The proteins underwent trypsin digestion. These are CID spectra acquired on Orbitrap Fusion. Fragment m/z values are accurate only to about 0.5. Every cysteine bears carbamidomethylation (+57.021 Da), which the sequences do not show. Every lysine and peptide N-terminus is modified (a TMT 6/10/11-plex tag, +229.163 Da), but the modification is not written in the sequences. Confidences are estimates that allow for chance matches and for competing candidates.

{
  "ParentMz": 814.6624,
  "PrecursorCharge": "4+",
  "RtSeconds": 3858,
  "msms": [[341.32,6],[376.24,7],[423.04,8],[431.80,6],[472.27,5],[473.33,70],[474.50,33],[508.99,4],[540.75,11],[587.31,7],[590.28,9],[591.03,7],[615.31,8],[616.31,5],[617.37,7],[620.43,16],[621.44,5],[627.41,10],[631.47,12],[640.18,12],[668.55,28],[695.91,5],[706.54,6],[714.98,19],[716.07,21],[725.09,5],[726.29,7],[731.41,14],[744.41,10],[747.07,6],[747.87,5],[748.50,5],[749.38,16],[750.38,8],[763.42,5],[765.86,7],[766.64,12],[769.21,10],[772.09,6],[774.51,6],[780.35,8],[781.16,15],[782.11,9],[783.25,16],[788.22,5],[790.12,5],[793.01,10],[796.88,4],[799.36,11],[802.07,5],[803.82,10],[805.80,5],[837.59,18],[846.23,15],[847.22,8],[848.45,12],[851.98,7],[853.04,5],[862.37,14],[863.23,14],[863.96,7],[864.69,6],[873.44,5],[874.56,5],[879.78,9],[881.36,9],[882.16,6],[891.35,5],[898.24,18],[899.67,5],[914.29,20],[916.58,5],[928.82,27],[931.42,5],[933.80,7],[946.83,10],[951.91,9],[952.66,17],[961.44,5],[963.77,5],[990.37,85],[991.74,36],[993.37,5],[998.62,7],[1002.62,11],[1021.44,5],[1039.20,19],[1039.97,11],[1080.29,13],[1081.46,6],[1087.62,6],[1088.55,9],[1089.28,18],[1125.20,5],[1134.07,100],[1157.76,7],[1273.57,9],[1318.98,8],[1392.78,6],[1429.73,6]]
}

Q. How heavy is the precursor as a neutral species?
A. It is 3254.620 Da, since (m/z − 1.00728) × 4 gives that value.

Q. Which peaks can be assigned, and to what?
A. y1 +K 376.24, y2 +P 473.33, y3 +F 620.43, y4 +C 780.35, y5 +G 837.59, y7²⁺ +DQ 540.75, y8²⁺ +V 590.28, y10²⁺ +GV 668.55, y13²⁺ +CSI 848.45, y14²⁺ +M 914.29, b5 749.38, b6 +L 862.37, b7 +Q 990.37, b8 +P 1087.62, b11 +QDV 1429.73, b12²⁺ +M 781.16, b17²⁺ 1039.20, b18²⁺ +V 1088.55, b22²⁺ 1318.98, y4-NH3 763.42, b2-H2O 472.27, b3-H2O 587.31, b5-H2O 731.41, b15-H2O²⁺ 951.91, y3+i 621.44, b5+i 750.38

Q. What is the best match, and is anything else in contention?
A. IFDGSLQPQDVMCSIGVVDQGCFPK - confident

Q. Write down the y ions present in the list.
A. y1, y2, y3, y4, y5, y7, y8, y10, y13 and y14.

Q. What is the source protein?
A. Rho GTPase-activating protein 29 (ARHGAP29, Q52LW3), residues 885 to 909.

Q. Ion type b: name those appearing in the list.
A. b5, b6, b7, b8, b11, b12, b17, b18 and b22.

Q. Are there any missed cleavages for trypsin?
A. No missed cleavages.